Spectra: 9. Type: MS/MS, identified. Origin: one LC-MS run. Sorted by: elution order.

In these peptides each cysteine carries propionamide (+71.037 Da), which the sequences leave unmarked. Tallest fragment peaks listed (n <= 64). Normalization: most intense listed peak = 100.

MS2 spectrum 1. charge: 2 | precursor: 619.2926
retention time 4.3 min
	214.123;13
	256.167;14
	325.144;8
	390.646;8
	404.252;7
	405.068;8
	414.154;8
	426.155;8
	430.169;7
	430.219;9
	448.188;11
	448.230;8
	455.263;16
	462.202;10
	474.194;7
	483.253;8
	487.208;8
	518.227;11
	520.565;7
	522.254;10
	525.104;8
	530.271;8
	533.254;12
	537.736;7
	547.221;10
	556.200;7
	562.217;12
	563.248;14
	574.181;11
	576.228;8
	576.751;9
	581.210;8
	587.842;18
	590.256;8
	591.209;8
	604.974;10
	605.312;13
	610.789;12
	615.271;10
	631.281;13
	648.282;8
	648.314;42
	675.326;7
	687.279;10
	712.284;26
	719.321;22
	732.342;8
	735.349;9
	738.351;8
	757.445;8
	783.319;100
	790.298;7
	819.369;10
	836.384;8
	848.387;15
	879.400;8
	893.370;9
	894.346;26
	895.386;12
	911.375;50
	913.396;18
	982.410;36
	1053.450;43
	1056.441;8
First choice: LAAAQADM(ox)ESSK [90%]
Modifications: oxidation on M8; Share of listed intensity explained: 43%; Backbone bonds with an ion: 5 of 11; Residues whose order the peaks leave open: L1-A2, D7-K12
Annotation:
256.167 b3
455.263 b5
518.227 y10-H2O^2+
533.254 y5-CH4SO
610.789 p-NH3^2+
648.282 y6-CH4SO
712.284 y6
719.321 y7-CH4SO
783.319 y7
893.370 y8-H2O
894.346 y8-NH3
911.375 y8
982.410 y9
1053.450 y10

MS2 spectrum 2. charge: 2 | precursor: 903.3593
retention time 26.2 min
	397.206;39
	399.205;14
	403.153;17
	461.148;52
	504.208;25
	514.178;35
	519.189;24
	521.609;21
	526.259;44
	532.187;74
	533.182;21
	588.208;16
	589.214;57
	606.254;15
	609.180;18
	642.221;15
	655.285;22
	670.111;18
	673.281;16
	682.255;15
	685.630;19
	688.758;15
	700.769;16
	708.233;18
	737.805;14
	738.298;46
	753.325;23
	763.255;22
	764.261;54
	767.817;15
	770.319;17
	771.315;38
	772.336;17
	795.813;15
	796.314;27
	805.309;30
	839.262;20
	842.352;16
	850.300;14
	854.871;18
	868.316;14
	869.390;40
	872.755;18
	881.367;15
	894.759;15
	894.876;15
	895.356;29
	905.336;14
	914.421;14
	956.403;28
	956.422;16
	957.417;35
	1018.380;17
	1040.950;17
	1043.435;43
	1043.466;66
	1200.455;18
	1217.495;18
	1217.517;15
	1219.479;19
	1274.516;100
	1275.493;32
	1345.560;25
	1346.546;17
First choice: SEDEAGCSSVDEESYK [99%]
Modifications: only the fixed ones; Share of listed intensity explained: 43%; Backbone bonds with an ion: 11 of 15; Residues whose order the peaks leave open: S1-D3, S14-K16
Annotation:
397.206 y3
461.148 b4
514.178 b5-H2O
526.259 y4
532.187 b5
589.214 b6
655.285 y5
673.281 y12^2+
737.805 y13^2+
763.255 b7
770.319 y6
850.300 b8
869.390 y7
956.422 y8
1018.380 b10-H2O
1043.466 y9
1200.455 y10-NH3
1217.495 y10
1274.516 y11
1345.560 y12

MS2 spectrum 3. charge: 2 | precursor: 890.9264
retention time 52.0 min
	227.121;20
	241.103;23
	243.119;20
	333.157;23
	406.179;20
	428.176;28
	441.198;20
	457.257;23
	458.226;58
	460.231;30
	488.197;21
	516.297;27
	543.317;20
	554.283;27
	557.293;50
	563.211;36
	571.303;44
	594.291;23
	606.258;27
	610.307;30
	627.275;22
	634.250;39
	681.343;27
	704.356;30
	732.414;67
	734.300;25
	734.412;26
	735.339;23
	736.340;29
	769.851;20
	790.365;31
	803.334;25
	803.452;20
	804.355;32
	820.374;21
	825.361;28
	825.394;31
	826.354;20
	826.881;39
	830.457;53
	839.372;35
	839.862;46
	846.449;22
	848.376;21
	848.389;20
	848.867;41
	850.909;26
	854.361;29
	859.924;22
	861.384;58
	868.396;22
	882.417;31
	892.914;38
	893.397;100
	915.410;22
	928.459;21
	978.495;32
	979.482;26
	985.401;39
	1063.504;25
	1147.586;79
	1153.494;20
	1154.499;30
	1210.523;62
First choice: GSEAM(ox)AAGLCAGQCILK [90%]
Modifications: oxidation on M5; Share of listed intensity explained: 19%; Backbone bonds with an ion: 5 of 16; Residues whose order the peaks leave open: G1-A6, G8-L9, G12-K17
Annotation:
428.176 b5-CH4SO
563.211 b6
606.258 a7
627.275 b8-CH4SO
634.250 b7
732.414 y6
803.452 y7
804.355 b9
882.417 p-NH3^2+
1147.586 y10

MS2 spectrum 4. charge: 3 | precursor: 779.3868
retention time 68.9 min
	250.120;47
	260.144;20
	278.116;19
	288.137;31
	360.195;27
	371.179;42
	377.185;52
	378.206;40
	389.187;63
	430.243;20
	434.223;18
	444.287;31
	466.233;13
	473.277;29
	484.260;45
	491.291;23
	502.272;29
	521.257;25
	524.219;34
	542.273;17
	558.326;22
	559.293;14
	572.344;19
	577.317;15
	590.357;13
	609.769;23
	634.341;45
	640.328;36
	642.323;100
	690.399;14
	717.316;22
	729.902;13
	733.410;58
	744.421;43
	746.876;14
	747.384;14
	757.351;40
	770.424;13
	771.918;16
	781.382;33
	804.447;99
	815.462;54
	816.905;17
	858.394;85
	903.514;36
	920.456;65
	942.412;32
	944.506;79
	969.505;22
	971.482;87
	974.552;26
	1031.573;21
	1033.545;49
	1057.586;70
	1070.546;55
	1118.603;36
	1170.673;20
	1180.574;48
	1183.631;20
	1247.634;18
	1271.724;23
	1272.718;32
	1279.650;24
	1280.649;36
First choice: HKEECLMFESGAVAVLSSAEK [99%]
Modifications: only the fixed ones; Share of listed intensity explained: 20%; Backbone bonds with an ion: 11 of 20; Residues whose order the peaks leave open: H1-M7, S18-K21
Annotation:
434.223 y4
521.257 y5
609.769 b9^2+
634.341 y6
717.316 b12^2+
733.410 y7
804.447 y8
903.514 y9
942.412 b7
974.552 y10
1031.573 y11
1118.603 y12
1247.634 y13
Another precursor seems to contribute: NYVM(ox)IDDISELTK [z=2] - b2 278.116, b3 377.185, b4 524.219, y5 577.317, y6 690.399, y8 920.456, y9 1033.545, y10 1180.574, y11 1279.650

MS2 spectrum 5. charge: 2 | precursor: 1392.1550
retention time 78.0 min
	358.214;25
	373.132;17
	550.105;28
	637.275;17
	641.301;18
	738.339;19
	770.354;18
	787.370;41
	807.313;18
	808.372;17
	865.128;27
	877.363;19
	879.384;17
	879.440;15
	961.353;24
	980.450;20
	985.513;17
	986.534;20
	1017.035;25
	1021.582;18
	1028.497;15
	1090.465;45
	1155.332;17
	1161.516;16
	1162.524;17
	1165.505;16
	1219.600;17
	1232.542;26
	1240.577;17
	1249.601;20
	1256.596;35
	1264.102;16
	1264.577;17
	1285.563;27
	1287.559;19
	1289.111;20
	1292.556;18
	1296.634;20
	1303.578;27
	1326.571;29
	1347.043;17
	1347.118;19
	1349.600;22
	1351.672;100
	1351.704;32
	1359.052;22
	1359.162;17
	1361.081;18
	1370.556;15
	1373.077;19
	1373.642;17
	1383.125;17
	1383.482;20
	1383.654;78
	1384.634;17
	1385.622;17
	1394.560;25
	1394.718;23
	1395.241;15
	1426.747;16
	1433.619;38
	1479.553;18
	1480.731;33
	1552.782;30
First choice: FVDEQEEAAAAAAEPGPDPSEVDGLLR [90%]
Modifications: none; Share of listed intensity explained: 28%; Backbone bonds with an ion: 7 of 26; Residues whose order the peaks leave open: F1-E7, P15-D18, P19-R27
Annotation:
877.363 b7
985.513 y9
1090.465 b10
1161.516 b11
1162.524 b11 13C
1232.542 b12
1285.563 b13-H2O
1303.578 b13
1351.672 y13
1383.125 p-H2O^2+
1383.654 p-NH3^2+
1480.731 y14

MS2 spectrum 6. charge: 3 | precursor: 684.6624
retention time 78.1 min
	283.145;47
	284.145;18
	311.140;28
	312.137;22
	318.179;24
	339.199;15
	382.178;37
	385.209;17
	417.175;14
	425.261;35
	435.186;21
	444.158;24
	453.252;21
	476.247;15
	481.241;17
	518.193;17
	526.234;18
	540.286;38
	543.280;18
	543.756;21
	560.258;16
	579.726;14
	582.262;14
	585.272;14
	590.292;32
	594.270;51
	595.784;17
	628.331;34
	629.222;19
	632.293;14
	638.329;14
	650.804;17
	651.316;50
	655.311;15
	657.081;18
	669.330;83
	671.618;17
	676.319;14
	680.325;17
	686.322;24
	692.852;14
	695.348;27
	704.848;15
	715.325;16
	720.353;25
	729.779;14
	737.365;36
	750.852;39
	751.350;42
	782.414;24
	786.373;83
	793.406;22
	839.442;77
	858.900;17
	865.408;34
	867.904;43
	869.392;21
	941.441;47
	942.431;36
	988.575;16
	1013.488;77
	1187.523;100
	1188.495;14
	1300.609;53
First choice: AVFYAAEICCGLEDLHR [99%]
Modifications: only the fixed ones; Share of listed intensity explained: 60%; Backbone bonds with an ion: 13 of 16; Residues whose order the peaks leave open: A1-V2, L15-R17
Annotation:
283.145 int. FY-CO
311.140 int. FY
318.179 b3
382.178 int. FYA
385.209 int. AAEI
425.261 y3
435.186 int. YAAE
453.252 a4
481.241 b4
540.286 y4
585.272 y9-H2O^2+
594.270 y9^2+
650.804 y10^2+
651.316 y5-H2O
669.330 y5
715.325 y11^2+
750.852 y12^2+
751.350 y12^2+ 13C
782.414 y6
786.373 y13^2+
839.442 y7
858.900 y14-H2O^2+
867.904 y14^2+
941.441 y15^2+
1013.488 y8
1187.523 y9
1300.609 y10

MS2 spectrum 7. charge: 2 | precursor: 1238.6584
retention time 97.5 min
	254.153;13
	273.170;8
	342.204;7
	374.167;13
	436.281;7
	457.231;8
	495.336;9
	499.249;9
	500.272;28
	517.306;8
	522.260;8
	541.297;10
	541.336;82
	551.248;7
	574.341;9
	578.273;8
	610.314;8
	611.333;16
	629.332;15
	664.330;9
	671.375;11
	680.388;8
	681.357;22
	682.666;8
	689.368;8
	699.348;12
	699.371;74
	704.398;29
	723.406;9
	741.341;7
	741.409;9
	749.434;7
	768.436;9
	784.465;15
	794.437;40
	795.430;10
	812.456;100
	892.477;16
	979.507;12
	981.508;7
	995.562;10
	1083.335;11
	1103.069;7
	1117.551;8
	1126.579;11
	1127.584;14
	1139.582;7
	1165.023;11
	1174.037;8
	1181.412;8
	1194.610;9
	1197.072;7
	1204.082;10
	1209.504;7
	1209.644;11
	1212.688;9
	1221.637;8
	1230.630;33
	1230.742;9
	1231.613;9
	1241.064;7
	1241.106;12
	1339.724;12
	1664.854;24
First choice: ASLLDQALPNDVLFSSTYPSLPK [90%]
Modifications: none; Share of listed intensity explained: 55%; Backbone bonds with an ion: 9 of 22; Residues whose order the peaks leave open: A1-L3, L4-D5, Q6-A7, P9-L13, S16-T17, P19-K23
Annotation:
254.153 b3-H2O
342.204 int. LLD
500.272 b5
541.336 y5
610.314 b6-H2O
611.333 y11-H2O^2+
671.375 a7
681.357 b7-H2O
699.371 b7
704.398 y6
794.437 b8-H2O
795.430 b8-NH3
812.456 b8
892.477 y8
979.507 y9
1103.069 y20^2+
1126.579 y10
1127.584 y10 13C
1664.854 y15

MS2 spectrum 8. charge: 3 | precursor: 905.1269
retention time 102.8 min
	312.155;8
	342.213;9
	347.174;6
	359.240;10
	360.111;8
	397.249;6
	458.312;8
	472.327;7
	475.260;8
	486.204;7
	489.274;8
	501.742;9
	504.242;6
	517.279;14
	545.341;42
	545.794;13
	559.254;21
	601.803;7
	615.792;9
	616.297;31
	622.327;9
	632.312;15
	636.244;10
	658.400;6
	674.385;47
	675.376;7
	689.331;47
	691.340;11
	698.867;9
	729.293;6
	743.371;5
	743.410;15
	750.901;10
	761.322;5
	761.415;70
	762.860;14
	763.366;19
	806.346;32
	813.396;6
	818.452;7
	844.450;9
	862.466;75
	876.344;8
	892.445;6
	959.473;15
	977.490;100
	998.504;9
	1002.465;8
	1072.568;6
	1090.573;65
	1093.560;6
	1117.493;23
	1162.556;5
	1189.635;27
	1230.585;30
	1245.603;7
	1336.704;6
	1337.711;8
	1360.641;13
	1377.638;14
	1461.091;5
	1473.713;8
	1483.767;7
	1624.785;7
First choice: AVAFQDCPVDLFFVLDTSESVALR [99%]
Modifications: only the fixed ones; Share of listed intensity explained: 66%; Backbone bonds with an ion: 16 of 23; Residues whose order the peaks leave open: A1-Q5, P8-V9, A22-R24
Annotation:
312.155 int. PVD
342.213 y3-NH3
347.174 int. AFQ
359.240 y3
458.312 y4
486.204 int. DCPV
517.279 b5
545.341 y5
545.794 y10^2+
632.312 b6
674.385 y6
743.410 y7-H2O
761.415 y7
806.346 b7
844.450 y8-H2O
862.466 y8
959.473 y9-H2O
977.490 y9
1002.465 b9
1072.568 y10-H2O
1090.573 y10
1117.493 b10
1189.635 y11
1230.585 b11
1336.704 y12
1337.711 y12 13C
1360.641 b12-NH3
1377.638 b12
1483.767 y13

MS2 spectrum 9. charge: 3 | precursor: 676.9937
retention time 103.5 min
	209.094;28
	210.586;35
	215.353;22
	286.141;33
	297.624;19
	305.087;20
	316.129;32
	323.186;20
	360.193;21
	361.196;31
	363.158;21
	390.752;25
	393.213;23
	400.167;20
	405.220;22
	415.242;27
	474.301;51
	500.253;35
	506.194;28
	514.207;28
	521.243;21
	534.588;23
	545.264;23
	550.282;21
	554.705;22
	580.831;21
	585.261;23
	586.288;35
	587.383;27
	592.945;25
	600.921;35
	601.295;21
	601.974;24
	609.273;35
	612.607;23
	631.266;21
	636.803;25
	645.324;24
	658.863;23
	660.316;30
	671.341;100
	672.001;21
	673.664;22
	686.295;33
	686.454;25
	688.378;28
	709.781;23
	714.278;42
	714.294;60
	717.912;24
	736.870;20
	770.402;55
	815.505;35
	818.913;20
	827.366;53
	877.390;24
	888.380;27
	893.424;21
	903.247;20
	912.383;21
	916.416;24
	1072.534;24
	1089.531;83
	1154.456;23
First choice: AENPQCLLGDFVTEFFK [90%]
Modifications: only the fixed ones; Share of listed intensity explained: 27%; Backbone bonds with an ion: 5 of 16; Residues whose order the peaks leave open: A1-C6, G9-F11, T13-K17
Annotation:
286.141 int. LGD
400.167 int. PQC
514.207 int. NPQC
545.264 y9^2+
671.341 y5
686.295 a6
714.294 b6
736.870 y12-NH3^2+
770.402 y6
827.366 b7
1089.531 y9

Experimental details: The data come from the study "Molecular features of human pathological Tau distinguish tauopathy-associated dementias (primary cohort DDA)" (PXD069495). The sample material stems from Homo sapiens. Sample conditions: material: cerebral cortex; clinical group: chronic traumatic encephalopathy; extract: sarkosyl-insoluble fraction. Protease for the digest: trypsin. For these measurements the instrument was timsTOF Pro.